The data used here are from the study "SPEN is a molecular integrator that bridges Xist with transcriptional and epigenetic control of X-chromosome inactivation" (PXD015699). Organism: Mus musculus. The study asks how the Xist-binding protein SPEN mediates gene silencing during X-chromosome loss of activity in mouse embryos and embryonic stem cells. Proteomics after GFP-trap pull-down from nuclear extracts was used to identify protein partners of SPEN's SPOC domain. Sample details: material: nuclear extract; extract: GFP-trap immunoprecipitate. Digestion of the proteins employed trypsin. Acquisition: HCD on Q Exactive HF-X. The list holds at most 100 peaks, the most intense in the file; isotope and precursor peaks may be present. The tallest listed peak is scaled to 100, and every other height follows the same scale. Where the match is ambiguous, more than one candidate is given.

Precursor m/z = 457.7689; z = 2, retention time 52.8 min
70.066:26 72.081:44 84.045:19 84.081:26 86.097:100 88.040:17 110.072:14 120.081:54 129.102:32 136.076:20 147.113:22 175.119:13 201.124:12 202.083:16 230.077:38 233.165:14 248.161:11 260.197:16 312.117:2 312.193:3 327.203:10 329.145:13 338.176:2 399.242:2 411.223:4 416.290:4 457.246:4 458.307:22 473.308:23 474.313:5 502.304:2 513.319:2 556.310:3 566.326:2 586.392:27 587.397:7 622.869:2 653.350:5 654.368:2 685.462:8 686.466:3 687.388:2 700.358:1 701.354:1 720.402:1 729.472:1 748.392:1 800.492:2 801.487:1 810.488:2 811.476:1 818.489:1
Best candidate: NDVLGGVLK [0.99]
Calculated mass: 913.5233 Da
Precursor mass error: -0.0 ppm
Bond coverage: 7 of 8
Protein match: E3 ubiquitin-protein ligase RNF169 (Rnf169, E9Q7F2)
Protein's organism: Mus musculus
Measured neutral mass: 913.523 Da
Stretches of unproven order: G6-V7
What each peak is:
- 147.113: y1 +K
- 260.197: y2 +L
- 416.290: y4 +GV
- 473.308: y5 +G
- 586.392: y6 +L
- 685.462: y7 +V
- 800.492: y8 +D
- 230.077: b2 +ND
- 329.145: b3 +V
- 129.102: y1-H2O
- 312.117: b3-NH3
- 202.083: a2
- 327.203: int(VLGG)
- 72.081: immonium V
- 84.081: immonium K-NH3
- 86.097: immonium L/I
- 88.040: immonium D
- 474.313: y5 M+1
- 587.397: y6 M+1
- 686.466: y7 M+1